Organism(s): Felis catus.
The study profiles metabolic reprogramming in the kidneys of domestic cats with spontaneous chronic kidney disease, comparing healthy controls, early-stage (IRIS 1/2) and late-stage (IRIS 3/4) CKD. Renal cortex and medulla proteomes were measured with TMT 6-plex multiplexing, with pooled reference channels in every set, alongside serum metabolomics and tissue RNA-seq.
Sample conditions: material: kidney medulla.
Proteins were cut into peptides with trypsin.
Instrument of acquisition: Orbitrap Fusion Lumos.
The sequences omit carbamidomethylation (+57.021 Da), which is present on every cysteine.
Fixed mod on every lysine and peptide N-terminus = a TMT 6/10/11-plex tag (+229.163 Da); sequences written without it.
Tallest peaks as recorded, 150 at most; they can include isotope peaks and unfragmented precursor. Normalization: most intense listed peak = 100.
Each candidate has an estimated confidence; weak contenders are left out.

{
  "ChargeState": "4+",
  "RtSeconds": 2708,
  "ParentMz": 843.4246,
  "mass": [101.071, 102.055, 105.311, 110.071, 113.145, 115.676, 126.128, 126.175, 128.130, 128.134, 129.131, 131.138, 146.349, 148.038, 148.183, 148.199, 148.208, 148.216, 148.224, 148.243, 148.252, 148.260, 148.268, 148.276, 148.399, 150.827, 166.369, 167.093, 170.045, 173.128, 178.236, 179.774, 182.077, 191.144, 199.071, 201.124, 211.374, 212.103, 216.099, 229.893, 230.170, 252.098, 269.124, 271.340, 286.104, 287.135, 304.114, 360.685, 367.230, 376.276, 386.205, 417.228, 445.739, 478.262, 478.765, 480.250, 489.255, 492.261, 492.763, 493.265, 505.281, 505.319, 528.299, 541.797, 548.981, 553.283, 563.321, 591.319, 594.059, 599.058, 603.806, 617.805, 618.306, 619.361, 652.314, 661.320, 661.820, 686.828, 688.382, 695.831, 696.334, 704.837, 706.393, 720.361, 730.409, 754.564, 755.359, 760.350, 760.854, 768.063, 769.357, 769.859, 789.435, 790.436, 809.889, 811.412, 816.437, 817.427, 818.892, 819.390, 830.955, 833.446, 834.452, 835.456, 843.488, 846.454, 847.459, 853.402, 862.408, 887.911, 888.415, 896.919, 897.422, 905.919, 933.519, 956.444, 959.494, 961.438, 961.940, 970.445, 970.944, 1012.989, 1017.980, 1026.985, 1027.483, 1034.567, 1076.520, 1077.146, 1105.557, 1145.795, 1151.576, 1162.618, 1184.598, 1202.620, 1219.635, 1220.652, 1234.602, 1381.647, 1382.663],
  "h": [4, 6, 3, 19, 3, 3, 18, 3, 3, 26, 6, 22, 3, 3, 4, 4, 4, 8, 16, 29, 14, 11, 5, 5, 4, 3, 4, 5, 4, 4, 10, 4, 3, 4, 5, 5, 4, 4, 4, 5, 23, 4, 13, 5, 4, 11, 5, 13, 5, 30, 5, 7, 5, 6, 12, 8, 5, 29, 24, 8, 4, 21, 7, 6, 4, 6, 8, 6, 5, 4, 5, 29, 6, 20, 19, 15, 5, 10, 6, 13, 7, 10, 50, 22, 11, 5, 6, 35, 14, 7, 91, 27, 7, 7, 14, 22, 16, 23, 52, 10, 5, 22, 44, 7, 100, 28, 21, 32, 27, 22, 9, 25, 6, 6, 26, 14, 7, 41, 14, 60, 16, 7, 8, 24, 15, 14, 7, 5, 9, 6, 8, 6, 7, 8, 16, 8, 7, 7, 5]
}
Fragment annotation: 376.276 y1 +K, 505.319 y2 +E, 619.361 y3 +N, 706.393 y4 +S, 834.452 y5 +Q, 933.519 y6 +V, 1034.567 y7 +T, 1162.618 y8 +Q, 367.230 b1 +H, 591.319 b3 +SH, 720.361 b4 +E, 360.685 b4^2, 833.446 b5 +I, 417.228 b5^2, 445.739 b6^2 +G, 489.255 b7^2 +S, 1105.557 b8 +Q, 553.283 b8^2, 1234.602 b9 +E, 617.805 b9^2, 661.320 b10^2 +S, 704.837 b11^2 +S, 769.357 b12^2 +E, 818.892 b13^2 +V, 862.408 b14^2 +S, 905.919 b15^2 +S, 970.445 b16^2 +E, 1026.985 b17^2 +L, 1076.520 b18^2 +V, 688.382 y4-H2O, 816.437 y5-H2O, 817.427 y5-NH3, 1202.620 y9-NH3, 959.494 b7-H2O, 480.250 b7-H2O^2, 652.314 b10-H2O^2, 695.831 b11-H2O^2, 760.350 b12-H2O^2, 809.889 b13-H2O^2, 853.402 b14-H2O^2, 896.919 b15-H2O^2, 961.438 b16-H2O^2, 1017.980 b17-H2O^2, 563.321 a3, 173.128 int(TV-CO), 201.124 int(TV), 216.099 int(SQ), 269.124 int(GQT-H2O), 286.104 int(ESS-H2O), 287.135 int(GQT), 304.114 int(ESS), 386.205 int(IGSQ), 101.071 imm(Q), 102.055 imm(E), 110.071 imm(H), 230.170 whole tag, 126.128 reporter, 128.130 reporter, 128.134 reporter, 129.131 reporter, 131.138 reporter, 618.306 b9^2 iso1, 661.820 b10^2 iso1, 696.334 b11-H2O^2 iso1, 760.854 b12-H2O^2 iso1, 769.859 b12^2 iso1, 819.390 b13^2 iso1, 835.456 y5 iso1, 897.422 b15-H2O^2 iso1, 961.940 b16-H2O^2 iso1, 970.944 b16^2 iso1, 1027.483 b17^2 iso1
Suggested sequence: HSHEIGSQESSEVSSELVGQTVQSNEK
Estimated confidence: 99%
Formula: C134[13C]8H230N38[15N]2O54 | Theoretical neutral mass: 3369.6690 Da | Intensity explained: 65% | Bond coverage: 25 of 26 | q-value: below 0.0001 | Precursor neutral mass: 3369.669 Da | Order not fixed by the main ion series: S2-H3